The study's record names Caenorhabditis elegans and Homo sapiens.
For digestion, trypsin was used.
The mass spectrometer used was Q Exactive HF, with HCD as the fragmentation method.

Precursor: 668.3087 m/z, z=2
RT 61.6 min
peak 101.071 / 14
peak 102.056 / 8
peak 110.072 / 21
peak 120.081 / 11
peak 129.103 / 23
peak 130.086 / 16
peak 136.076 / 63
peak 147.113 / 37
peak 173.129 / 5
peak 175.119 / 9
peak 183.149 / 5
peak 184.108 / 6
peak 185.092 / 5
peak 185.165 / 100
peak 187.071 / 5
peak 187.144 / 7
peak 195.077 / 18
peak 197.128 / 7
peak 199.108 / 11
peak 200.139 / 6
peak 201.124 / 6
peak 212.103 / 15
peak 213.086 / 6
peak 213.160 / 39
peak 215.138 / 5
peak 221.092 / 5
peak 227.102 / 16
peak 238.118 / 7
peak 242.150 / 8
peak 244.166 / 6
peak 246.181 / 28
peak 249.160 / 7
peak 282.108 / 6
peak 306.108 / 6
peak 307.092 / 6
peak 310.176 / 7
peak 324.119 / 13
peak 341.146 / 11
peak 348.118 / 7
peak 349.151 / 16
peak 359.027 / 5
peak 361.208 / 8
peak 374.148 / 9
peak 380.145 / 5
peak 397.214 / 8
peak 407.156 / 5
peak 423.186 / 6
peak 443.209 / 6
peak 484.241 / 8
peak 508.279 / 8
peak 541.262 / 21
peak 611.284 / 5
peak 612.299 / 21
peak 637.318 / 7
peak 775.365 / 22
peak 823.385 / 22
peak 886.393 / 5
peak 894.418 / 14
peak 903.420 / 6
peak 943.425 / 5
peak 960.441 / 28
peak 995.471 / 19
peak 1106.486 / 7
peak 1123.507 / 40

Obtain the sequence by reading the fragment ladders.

The neutral mass calculated from the precursor m/z 668.3087 and charge 2+ is 1334.603 Da.

y series, C-terminal end first, starting from the mass of water plus a proton (19.018):
y1 147.113: +128.095 = K
y2 246.181: +99.068 = V
y3 361.208: +115.027 = D
y4 508.279: +147.071 = F
y5 637.318: +129.039 = E
y 823.385: +186.067 = a gap (could be W, or A + D, or E + G, in either order)
y 894.418: +71.033 = A
y 995.471: +101.053 = T
Beyond the last y ion, up to the whole peptide (MH+): 340.14 = an unread stretch

The b-ion series, read from the N-terminus, with a start of 1.007 (one proton):
b2 212.103: +211.096 = a gap (could be N + P, in either order)
b3 341.146: +129.043 = E

The steps fix (211.096 Da)ETA(186.067 Da)EFDVK, where a mass stands for residues that they leave open.

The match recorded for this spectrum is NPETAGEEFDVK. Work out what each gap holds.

Gap 211.096 -> NP (211.096)
Gap 186.067 -> GE (186.064)
Peptide mass: 1334.599 Da (calculated).

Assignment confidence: 99%
Peak assignments:
y_1	147.11
y_2	246.18
y_3	361.21
y_4	508.28
y_5	637.32
y_7	823.39
y_8	894.42
y_9	995.47
y_11^2	611.28
b_2	212.10
b_3	341.15
y_1-H2O	129.10
y_1-NH3	130.09
b_2-NH3	195.08
b_3-NH3	324.12
a_2	184.11
imm(E)	102.06
imm(F)	120.08